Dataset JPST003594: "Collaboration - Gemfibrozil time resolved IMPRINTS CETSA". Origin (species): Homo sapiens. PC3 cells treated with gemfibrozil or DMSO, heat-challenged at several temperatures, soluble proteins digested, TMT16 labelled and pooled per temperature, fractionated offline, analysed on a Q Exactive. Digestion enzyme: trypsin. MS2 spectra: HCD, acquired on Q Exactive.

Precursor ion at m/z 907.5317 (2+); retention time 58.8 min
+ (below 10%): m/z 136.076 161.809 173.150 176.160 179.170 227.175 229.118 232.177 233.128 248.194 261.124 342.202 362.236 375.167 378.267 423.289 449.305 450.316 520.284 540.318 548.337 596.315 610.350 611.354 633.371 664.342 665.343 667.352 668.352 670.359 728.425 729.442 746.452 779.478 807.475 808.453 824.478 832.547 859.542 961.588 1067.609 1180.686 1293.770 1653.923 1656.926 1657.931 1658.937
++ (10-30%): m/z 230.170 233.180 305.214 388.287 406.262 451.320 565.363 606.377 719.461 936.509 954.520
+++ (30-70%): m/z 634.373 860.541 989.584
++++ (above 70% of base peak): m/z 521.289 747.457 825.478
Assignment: [TMTpro]-TDLLLEPYNK[TMTpro]
Confidence in the match: 99%
Mods: a TMTpro tag on the N-terminus and a TMTpro tag on K10; Error: +0.3 ppm; Matched intensity: 79%; From protein: Myosin-9 (MYH9, P35579); Position in protein: 290-299; Precursor neutral mass: 1813.049 Da; Residues whose order the peaks leave open: none
Fragment assignments: 136.076 is imm(Y), 227.175 is internal LL, 229.118 is internal DL, 233.128 is internal PY-CO, 261.124 is internal PY, 305.214 is tag ion, 342.202 is internal DLL, 375.167 is internal PYN, 378.267 is a1, 406.262 is b1, 451.320 is y1, 521.289 is b2, 548.337 is y2-NH3, 565.363 is y2, 606.377 is a3, 634.373 is b3, 719.461 is a4, 728.425 is y3, 729.442 is b4-H2O, 747.457 is b4, 808.453 is y4-NH3, 825.478 is y4, 832.547 is a5, 860.541 is b5, 936.509 is y5-H2O, 954.520 is y5, 961.588 is a6, 989.584 is b6, 1067.609 is y6, 1180.686 is y7, 1293.770 is y8